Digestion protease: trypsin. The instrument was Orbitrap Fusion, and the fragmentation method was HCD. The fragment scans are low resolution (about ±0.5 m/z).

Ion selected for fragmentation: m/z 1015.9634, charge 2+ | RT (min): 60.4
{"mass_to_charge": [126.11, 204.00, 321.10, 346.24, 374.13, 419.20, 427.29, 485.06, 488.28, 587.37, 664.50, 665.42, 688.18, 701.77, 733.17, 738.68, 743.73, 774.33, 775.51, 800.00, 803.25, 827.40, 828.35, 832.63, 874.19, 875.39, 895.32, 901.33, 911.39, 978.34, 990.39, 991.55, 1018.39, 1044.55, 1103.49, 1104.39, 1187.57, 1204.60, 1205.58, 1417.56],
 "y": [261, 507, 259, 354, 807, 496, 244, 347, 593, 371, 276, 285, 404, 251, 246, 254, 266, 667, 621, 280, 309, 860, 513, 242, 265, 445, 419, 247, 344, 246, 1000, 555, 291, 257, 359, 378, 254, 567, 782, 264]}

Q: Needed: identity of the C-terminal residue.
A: K, that is, lysine.

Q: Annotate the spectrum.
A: [(204.00, "y2 +GK"), (419.20, "y4 +SQ"), (774.33, "y7 +PEE"), (875.39, "y8 +T"), (990.39, "y9 +D"), (1103.49, "y10 +I"), (1204.60, "y11 +T"), (1417.56, "y13 +NV"), (485.06, "b4"), (827.40, "b7 +ENV"), (1187.57, "y11-NH3"), (321.10, "b3-NH3"), (911.39, "b8-NH3"), (828.35, "b7 isotope"), (991.55, "y9 isotope")]

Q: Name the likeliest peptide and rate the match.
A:
* (pyro)-QEPFENVTIDTPEESQGK (99%)

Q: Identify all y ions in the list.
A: y2, y4, y7, y8, y9, y10, y11 and y13.

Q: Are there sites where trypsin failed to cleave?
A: No missed sites.